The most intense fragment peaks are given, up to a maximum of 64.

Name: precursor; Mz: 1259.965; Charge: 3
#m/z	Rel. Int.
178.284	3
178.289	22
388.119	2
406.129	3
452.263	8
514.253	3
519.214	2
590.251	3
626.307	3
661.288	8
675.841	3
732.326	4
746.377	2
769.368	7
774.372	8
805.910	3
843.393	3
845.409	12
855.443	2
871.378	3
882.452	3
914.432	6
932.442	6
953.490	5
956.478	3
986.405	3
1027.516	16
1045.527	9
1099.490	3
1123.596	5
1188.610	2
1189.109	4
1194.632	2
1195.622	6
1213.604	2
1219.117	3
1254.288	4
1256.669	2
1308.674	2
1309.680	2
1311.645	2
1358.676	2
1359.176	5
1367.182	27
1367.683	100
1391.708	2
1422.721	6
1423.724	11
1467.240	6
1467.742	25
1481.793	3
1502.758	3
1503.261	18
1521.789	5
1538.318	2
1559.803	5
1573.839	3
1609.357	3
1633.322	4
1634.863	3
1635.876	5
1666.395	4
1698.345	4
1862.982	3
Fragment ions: [(452.263, "y4"), (769.368, "y7 +GME"), (882.452, "y8 +L"), (953.490, "y9 +A"), (1123.596, "y11 +GL"), (1194.632, "y12 +A"), (1308.674, "y13 +N"), (1422.721, "y14 +N"), (1521.789, "y15 +V"), (1634.863, "y16 +L"), (1862.982, "y18 +DI"), (1367.182, "y25++"), (1423.724, "y26++ +L"), (1467.240, "y27++ +S"), (1502.758, "y28++ +A"), (514.253, "b5"), (661.288, "b6 +M[Oxidation]"), (774.372, "b7 +L"), (845.409, "b8 +A"), (932.442, "b9 +S"), (1045.527, "b10 +L"), (1358.676, "y25-NH3++"), (914.432, "b9-H2O"), (1027.516, "b10-H2O"), (746.377, "a7"), (1254.288, "precursor-NH3+++"), (388.119, "EEM[Oxidation]-H2O internal"), (406.129, "EEM[Oxidation] internal"), (519.214, "IEEM[Oxidation] internal"), (1309.680, "y13 M+1"), (1359.176, "y25-NH3++ M+1"), (1635.876, "y16 M+1")]
Shortlist:
#1 AAIEEM[Oxidation]LASLPAEWC[Carbamidomethyl]NIDILVNNAGLALGMEPAHK [0.99]
Cleavages seen: 17 of 34
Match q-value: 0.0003
From protein: NADP-dependent 3-hydroxy acid dehydrogenase YdfG (ydfG, Q8X505)
Position in protein: 59-93
Species: Escherichia coli
Order not fixed by the main ion series: A1-E5, P11-I17, D18-I19, G25-L26, G29-E31, P32-K35

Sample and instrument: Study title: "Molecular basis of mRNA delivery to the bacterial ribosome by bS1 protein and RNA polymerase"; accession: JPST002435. This one is from Escherichia coli. Sample details: fraction: peptide SEC fraction 5. Protein digestion was performed with trypsin. Setup: Orbitrap Fusion Lumos, HCD.